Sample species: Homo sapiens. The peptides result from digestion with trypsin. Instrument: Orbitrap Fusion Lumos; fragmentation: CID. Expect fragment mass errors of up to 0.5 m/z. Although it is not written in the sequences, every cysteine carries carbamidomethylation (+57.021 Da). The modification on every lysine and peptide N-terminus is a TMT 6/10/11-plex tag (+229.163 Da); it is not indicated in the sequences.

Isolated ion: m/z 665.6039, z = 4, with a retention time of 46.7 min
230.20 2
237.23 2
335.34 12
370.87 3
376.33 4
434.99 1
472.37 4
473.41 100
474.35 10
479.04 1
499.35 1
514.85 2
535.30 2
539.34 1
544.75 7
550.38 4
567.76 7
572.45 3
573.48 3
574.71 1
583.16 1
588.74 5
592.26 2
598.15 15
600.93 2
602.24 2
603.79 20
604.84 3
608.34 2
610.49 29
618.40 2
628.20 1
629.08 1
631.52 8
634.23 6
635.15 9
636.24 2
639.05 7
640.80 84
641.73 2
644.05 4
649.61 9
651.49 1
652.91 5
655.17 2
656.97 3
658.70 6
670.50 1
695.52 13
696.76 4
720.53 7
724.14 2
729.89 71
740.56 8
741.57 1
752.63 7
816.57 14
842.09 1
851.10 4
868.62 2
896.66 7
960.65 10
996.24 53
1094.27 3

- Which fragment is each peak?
  y1 (376.33), y2 (473.41), y3 (572.45), y4++ (335.34), y5 (740.56), y5++ (370.87), b8++ (567.76), b9++ (603.79), b10++ (639.05), b11++ (695.52), b12++ (752.63), b13++ (816.57), b14++ (896.66), b14+++ (598.15), b15++ (960.65), b15+++ (640.80), b16++ (996.24), b18++ (1094.27), b18+++ (729.89), y2 isotope (474.35), y5 isotope (741.57)

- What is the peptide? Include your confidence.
  1. QSPFHGNHAAINQCQAPVPK [0.99]

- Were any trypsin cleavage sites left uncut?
  No missed cleavages.